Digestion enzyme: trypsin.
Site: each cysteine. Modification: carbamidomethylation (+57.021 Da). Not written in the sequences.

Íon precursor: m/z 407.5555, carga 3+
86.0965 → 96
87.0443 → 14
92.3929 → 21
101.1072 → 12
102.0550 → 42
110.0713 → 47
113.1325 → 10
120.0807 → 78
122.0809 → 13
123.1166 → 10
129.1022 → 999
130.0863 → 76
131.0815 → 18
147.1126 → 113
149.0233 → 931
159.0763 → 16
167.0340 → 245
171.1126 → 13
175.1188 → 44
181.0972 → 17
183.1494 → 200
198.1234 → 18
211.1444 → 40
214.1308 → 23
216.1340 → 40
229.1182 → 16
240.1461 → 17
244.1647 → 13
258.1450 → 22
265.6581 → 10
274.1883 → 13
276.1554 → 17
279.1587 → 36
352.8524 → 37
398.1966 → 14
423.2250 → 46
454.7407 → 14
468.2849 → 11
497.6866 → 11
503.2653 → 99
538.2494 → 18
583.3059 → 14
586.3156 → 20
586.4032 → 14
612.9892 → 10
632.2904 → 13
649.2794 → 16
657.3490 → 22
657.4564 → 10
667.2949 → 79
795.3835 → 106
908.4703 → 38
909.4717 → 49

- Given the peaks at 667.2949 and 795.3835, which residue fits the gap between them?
  The residue mass of lysine (K) is 128.0950, which matches the gap of 128.0886.

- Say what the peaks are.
  147.1126 = y1, 276.1554 = y2, 423.2250 = y3, 538.2494 = y4, 667.2949 = y5, 795.3835 = y6, 398.1966 = y6 2+, 908.4703 = y7, 454.7407 = y7 2+, 503.2653 = y8 2+, 216.1340 = b2, 129.1022 = y1-H2O, 130.0863 = y1-NH3, 258.1450 = y2-H2O, 649.2794 = y5-H2O, 198.1234 = b2-H2O, 583.3059 = int. PLKED, 86.0965 = imm(L/I), 101.1072 = imm(K), 102.0550 = imm(E), 120.0807 = imm(F)

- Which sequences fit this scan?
  SKPLKEDFEK
Conf.: very strong, 99%

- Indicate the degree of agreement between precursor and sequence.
  Theory gives m/z 407.5556; the error is then -0.1 ppm.

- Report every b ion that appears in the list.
  b2.